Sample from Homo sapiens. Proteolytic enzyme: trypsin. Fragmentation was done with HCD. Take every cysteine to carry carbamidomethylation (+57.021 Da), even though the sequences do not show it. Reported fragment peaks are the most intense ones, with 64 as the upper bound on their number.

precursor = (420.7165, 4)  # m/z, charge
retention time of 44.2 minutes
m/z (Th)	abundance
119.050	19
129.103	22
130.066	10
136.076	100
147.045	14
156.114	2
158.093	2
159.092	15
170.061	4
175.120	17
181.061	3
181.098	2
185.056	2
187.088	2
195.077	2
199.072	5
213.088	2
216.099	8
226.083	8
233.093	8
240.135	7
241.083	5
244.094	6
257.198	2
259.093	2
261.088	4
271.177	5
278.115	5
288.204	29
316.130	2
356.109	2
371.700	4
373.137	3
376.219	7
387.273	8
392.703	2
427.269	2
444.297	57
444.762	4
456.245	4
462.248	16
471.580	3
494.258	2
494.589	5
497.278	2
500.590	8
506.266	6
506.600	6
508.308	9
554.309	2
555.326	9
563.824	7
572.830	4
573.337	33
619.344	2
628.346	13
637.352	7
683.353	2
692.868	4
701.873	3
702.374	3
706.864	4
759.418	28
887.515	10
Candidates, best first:
  YNEEEKKWEGVLR (very high, 99%)
Chemical formula: C75H114N20O24
Precursor error: +3.2 ppm
Explained intensity: 72%
Taxon: Homo sapiens
Residues whose order the peaks leave open: none
Peaks accounted for:
| m/z | ion |
|---|---|
| 136.076 | imm Y |
| 158.093 | y1-NH3 |
| 159.092 | imm W |
| 175.120 | y1 |
| 216.099 | int NE-CO |
| 226.083 | int NE-H2O |
| 241.083 | int EE-H2O |
| 244.094 | int NE |
| 257.198 | int KK |
| 259.093 | int EE |
| 261.088 | b2-NH3 |
| 271.177 | y2-NH3 |
| 278.115 | b2 |
| 288.204 | y2 |
| 316.130 | int WE |
| 371.700 | y6-NH3++ |
| 373.137 | int NEE |
| 387.273 | y3 |
| 427.269 | y4-NH3 |
| 444.297 | y4 |
| 506.266 | y12+++ |
| 506.600 | y12+++ iso1 |
| 508.308 | y8++ |
| 555.326 | y5-H2O |
| 563.824 | y9-H2O++ |
| 572.830 | y9++ |
| 573.337 | y5 |
| 628.346 | y10-H2O++ |
| 637.352 | y10++ |
| 692.868 | y11-H2O++ |
| 701.873 | y11++ |
| 702.374 | y11++ iso1 |
| 759.418 | y6 |
| 887.515 | y7 |